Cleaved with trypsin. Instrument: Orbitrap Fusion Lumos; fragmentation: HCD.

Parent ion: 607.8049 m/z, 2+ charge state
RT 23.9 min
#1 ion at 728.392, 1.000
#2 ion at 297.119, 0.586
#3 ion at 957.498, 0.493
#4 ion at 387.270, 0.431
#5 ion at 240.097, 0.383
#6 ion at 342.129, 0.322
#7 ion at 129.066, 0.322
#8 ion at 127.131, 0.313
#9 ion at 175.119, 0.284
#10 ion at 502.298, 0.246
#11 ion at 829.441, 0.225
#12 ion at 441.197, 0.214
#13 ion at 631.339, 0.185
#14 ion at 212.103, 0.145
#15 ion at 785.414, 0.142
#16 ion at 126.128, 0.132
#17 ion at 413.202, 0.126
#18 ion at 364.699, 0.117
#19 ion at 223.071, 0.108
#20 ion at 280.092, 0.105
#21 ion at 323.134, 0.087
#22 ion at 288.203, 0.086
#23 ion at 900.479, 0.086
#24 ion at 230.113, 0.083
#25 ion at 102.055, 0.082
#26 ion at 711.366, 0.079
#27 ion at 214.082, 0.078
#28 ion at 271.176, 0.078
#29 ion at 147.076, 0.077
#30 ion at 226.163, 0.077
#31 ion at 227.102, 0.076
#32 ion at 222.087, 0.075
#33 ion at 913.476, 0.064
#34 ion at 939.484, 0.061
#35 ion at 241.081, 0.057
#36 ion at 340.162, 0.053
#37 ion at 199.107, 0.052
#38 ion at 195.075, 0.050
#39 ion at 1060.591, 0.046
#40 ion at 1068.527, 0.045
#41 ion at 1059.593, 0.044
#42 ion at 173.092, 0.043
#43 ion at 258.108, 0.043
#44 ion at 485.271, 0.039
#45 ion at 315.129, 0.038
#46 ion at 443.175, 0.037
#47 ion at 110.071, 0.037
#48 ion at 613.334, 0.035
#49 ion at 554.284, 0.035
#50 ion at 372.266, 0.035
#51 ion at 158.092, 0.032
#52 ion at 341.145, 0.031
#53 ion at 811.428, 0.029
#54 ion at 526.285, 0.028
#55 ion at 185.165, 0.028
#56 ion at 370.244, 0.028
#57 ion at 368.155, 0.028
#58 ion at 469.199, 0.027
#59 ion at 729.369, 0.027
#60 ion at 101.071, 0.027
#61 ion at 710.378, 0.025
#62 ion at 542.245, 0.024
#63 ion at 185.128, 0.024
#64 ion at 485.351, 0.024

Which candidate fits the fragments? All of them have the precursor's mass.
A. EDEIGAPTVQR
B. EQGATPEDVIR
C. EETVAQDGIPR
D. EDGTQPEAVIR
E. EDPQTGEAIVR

B, sequence EQGATPEDVIR. For the b and y ions, the match counts are 3 for A, 12 for B, 1 for C, 3 for D and 3 for E.

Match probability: 99%
Peaks accounted for: imm. Q at 101.071, a(1) at 102.055, int GA at 129.066, y(1)-NH3 at 158.092, int AT at 173.092, y(1) at 175.119, int TP at 199.107, int PE at 227.102, a(2) at 230.113, b(2)-H2O at 240.097, b(2)-NH3 at 241.081, b(2) at 258.108, y(2)-NH3 at 271.176, y(2) at 288.203, b(3)-H2O at 297.119, b(3) at 315.129, int PED at 342.129, y(6)^2 at 364.699, b(4)-H2O at 368.155, y(3)-NH3 at 370.244, y(3) at 387.270, int PEDV at 441.197, int TPED at 443.175, b(5)-H2O at 469.199, y(4)-NH3 at 485.271, y(4) at 502.298, int PEDVI at 554.284, y(5)-H2O at 613.334, y(5) at 631.339, y(6)-H2O at 710.378, y(6)-NH3 at 711.366, y(6) at 728.392, y(7)-H2O at 811.428, y(7) at 829.441, y(8) at 900.479, y(9)-H2O at 939.484, y(9) at 957.498, y(10)-NH3 at 1068.527